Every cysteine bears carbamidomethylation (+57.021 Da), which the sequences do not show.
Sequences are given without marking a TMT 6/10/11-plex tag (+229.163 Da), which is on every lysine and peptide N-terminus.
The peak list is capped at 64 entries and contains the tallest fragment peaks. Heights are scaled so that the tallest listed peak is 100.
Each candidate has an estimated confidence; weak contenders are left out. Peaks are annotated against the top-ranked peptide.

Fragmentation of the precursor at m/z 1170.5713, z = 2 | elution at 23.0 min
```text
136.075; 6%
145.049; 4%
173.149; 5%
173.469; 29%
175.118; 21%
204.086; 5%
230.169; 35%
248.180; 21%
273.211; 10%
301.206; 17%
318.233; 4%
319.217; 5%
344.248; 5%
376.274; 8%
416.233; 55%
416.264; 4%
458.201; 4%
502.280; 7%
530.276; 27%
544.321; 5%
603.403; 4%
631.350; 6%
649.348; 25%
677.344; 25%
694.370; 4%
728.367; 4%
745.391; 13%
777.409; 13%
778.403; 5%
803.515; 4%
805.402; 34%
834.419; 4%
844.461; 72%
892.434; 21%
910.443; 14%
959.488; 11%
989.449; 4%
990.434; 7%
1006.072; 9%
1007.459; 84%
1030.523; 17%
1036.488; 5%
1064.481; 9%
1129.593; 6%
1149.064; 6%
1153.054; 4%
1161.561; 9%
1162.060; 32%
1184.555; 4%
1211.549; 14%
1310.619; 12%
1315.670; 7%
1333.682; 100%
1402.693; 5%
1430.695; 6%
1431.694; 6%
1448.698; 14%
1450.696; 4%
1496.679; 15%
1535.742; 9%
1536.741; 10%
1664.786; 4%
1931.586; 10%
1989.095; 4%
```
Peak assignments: 175.12: y1 | 230.17: cleaved tag | 273.21: a1 | 301.21: b1 | 416.23: b2 | 416.26: y3 | 458.20: NSQQ internal | 502.28: a3 | 530.28: b3 | 544.32: y4 | 631.35: y5 | 649.35: a4 | 677.34: b4 | 728.37: y6-NH3 | 745.39: y6 | 777.41: a5 | 805.40: b5 | 844.46: y7 | 892.43: b6 | 959.49: y8 | 989.45: b7-H2O | 990.43: b7-NH3 | 1007.46: b7 | 1030.52: y9 | 1036.49: a8 | 1064.48: b8 | 1129.59: y10 | 1161.56: p-H2O++ | 1162.06: p-NH3++ | 1211.55: b9 | 1310.62: b10 | 1315.67: y12-H2O | 1333.68: y12 | 1430.70: y13-H2O | 1431.69: y13-NH3 | 1448.70: y13 | 1496.68: b12 | 1535.74: y14 | 1536.74: y14 isotope
Peptide call: ADNFQSN(+0.98)GFVADVNSQQIR - near certain
Mods: deamidation on N7; Chemical formula: C97[13C]4H155N28[15N]O35; Monoisotopic mass: 2339.1345 Da; Bonds covered: 17 of 18; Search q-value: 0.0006; Taxon: Chaetomium thermophilum; Stretches of unproven order: Q17-I18

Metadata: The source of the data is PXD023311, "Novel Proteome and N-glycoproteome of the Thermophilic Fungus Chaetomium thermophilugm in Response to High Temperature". Organism: Thermochaetoides thermophila. Experimental condition: strain: CGMCC 3.17990; material: mycelium; medium: CCM medium; time: 3 days growth; temperature: 30, 50 and 55 °C mixed in one TMT set; fraction: 10. The proteins had been digested by trypsin. Mass spectrometer Q Exactive Plus, fragmentation HCD.